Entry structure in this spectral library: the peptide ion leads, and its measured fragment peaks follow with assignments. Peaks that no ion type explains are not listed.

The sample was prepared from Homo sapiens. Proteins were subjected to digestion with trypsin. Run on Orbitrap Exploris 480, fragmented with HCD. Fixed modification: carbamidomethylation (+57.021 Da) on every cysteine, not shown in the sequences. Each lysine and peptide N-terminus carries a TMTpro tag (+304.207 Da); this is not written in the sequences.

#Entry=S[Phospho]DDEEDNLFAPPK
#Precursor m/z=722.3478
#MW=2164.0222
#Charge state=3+
|M/Z|relative abundance|label|
|---|---|---|
|120.081|329|imm F|
|141.102|57|internal AP-CO|
|169.097|40|internal AP|
|230.077|63|internal DN|
|245.077|41|internal DE|
|274.690|253|y2++|
|305.215|184|tag ion|
|323.216|514|y3++|
|451.320|762|y1+|
|489.262|65|b2-H3PO4+|
|548.373|999|y2+|
|604.291|167|b3-H3PO4+|
|645.425|815|y3+|
|702.264|123|b3+|
|716.461|168|y4+|
|733.332|155|b4-H3PO4+|
|831.309|216|b4+|
|862.379|75|b5-H3PO4+|
|960.346|87|b5+|
|977.401|155|b6-H3PO4+|
|1075.379|115|b6+|
|1091.445|279|b7-H3PO4+|
|1189.420|226|b7+|
|1204.529|85|b8-H3PO4+|
|1302.508|53|b8+|
Chance of being right: 99%

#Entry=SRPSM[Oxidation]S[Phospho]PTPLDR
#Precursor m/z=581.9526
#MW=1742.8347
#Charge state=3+
|M/Z|relative abundance|label|
|---|---|---|
|112.087|138|imm R-NH3|
|175.119|909|y1+|
|274.677|95|b2++|
|305.214|91|tag ion|
|366.720|102|b4++|
|474.748|324|b6-H3PO4++|
|483.256|178|y4-NH3+|
|500.283|402|y4+|
|531.321|186|b2-NH3+|
|549.292|269|precursor-H3PO4+++|
|560.619|230|precursor-CH4SO+++|
|680.373|112|y6-H2O+|
|698.383|999|y6+|
|767.404|125|y7-H3PO4+|
Chance of being right: 99%